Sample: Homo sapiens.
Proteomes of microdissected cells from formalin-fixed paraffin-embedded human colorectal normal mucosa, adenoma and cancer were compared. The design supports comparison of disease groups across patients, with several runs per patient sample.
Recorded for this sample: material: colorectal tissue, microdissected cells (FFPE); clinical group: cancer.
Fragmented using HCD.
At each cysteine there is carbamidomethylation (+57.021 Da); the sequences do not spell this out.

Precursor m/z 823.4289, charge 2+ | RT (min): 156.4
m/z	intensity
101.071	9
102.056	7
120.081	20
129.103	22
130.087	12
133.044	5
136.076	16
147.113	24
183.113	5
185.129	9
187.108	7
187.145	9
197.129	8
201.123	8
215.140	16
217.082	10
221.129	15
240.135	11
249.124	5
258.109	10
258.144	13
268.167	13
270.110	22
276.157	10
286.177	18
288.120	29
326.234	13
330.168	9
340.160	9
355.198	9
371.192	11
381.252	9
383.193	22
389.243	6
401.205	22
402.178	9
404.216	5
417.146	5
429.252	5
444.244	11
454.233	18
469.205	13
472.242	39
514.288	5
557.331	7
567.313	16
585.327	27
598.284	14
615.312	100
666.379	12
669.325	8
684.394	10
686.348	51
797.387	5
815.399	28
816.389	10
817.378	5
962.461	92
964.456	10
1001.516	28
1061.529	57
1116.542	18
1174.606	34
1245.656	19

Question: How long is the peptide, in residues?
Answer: It has 15 residues.

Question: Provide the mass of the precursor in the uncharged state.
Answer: From (m/z − 1.00728) × 2 we get 1644.843 Da.

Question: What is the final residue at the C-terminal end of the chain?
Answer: The residue is lysine (K).

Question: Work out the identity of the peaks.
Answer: 615.312 (y5); 962.461 (y8); 1061.529 (y9); 686.348 (y6); 472.242 (b5); 1174.606 (y10); 288.120 (b3); 815.399 (y7); 585.327 (b6); 147.113 (y1); 129.103 (y1-H2O); 401.205 (b4); 383.193 (b4-H2O); 270.110 (b3-H2O); 120.081 (immonium F); 1245.656 (y11); 286.177 (int(TLA)); 454.233 (b5-H2O); 215.140 (int(TL)); 567.313 (b6-H2O); 598.284 (y5-NH3); 469.205 (int(PNQE)); 268.167 (int(TLA-H2O)); 258.144 (y2-H2O); 666.379 (b7-H2O); 130.087 (y1-NH3); 444.244 (a5); 217.082 (int(DT)); 684.394 (b7); 276.157 (y2); 258.109 (int(QE)); 340.160 (int(PNQ)); 187.145 (int(TL-CO)); 101.071 (immonium Q); 185.129 (int(LA)); 330.168 (int(DTL)); 669.325 (y6-NH3); 197.129 (int(TL-H2O)); 102.056 (immonium E); 557.331 (a6); 404.216 (y3); 797.387 (y7-H2O)

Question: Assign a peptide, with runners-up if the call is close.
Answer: {"ADTLALVFEAPNQEK": 0.99}

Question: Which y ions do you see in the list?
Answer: y1, y2, y3, y5, y6, y7, y8, y9, y10 and y11.